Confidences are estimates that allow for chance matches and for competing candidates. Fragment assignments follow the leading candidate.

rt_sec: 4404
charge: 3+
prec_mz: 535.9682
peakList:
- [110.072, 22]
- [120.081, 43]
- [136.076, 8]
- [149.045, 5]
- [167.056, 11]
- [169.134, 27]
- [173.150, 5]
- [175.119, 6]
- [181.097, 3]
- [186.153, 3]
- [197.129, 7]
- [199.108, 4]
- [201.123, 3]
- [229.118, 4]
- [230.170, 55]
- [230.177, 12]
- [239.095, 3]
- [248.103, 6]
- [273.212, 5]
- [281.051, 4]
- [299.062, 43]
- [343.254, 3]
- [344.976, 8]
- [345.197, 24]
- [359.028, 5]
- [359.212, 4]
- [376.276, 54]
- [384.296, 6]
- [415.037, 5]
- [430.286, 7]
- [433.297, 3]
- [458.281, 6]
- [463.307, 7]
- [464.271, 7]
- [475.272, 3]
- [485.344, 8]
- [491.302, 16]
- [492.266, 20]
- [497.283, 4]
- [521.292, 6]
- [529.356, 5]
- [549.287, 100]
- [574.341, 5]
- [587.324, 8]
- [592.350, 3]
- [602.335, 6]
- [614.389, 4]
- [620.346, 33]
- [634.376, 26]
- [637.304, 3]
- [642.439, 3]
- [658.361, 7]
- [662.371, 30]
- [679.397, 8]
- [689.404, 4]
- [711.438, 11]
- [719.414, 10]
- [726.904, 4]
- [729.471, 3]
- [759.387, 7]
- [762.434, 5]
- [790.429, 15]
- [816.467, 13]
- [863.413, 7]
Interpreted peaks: y1 (376.276), y2 (491.302), y3 (620.346), y4 (719.414), y5 (816.467), b1 (345.197), b2 (492.266), b3 (549.287), b4 (662.371), b5 (790.429), y3-H2O (602.335), a2 (464.271), a3 (521.292), a4 (634.376), a5 (762.434), int(PV-CO) (169.134), int(PV) (197.129), int(VE-CO) (201.123), int(VE) (229.118), imm. F (120.081), whole tag (230.170)
Plausible peptides:
1. (+229.16)-DFGIQPVEDK(+229.16) (high, 99%)
Modified residues: a TMT 6/10/11-plex tag on the N-terminus and a TMT 6/10/11-plex tag on K10
Mass error: +0.7 ppm
Explained intensity: 63%

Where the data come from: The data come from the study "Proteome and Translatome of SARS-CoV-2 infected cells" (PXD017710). The sample was sourced from Homo sapiens. Recorded for this sample: run type: fraction series; material: cells; fraction: 3. The protease used was trypsin. The peptide ions were fragmented by HCD; the mass spectrometer was Q Exactive HF.